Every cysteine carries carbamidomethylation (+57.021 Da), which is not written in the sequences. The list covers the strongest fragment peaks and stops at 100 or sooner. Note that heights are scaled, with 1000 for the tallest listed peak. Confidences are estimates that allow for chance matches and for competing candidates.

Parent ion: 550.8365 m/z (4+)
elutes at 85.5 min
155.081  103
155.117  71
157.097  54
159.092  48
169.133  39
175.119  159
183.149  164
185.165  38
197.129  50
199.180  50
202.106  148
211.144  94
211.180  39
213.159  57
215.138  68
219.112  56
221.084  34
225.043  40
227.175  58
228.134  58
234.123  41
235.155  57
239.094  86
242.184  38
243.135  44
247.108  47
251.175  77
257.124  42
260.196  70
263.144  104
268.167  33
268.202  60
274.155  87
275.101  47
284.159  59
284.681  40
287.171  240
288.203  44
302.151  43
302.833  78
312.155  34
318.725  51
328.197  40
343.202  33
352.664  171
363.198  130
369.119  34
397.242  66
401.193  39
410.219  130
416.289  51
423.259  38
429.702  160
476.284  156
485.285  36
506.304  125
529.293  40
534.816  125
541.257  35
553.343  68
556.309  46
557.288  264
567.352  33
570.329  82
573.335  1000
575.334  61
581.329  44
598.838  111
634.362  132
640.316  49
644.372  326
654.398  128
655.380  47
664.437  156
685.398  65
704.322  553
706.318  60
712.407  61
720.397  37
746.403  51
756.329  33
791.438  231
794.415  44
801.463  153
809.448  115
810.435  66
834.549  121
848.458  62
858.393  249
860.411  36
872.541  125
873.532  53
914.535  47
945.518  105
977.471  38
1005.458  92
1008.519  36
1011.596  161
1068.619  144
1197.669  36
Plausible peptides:
#1 (+26.02)-LKPSVIIGVAGAGPLFTHGVIK: 0.80
#2 anything else: 0.20
Neutral mass: 2199.317 Da
Fragment assignments:
y9	1011.60
b6	664.44
y7	801.46
y10	1068.62
y13²⁺	634.36
y6	654.40
y9²⁺	506.30
y10²⁺	534.82
b8	834.55
y12²⁺	598.84
y11²⁺	570.33
b2-NH3	251.18
y2	260.20
y5	553.34
int(PSVI)	397.24
b21³⁺	685.40
y15²⁺	712.41
b2	268.20
int(PSV)	284.16
int(GVA)	228.13
y4	416.29
y8	914.54
int(AGAG)	257.12
y2-H2O	242.18
int(PSVIIG)	567.35
int(GPL)	268.17

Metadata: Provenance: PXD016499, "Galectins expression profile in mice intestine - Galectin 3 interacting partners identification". Organism(s): Mus musculus. Sample details: strain: C57BL/6; material: jejunum enterocytes. Proteolysis was carried out with trypsin. Fragmented using HCD.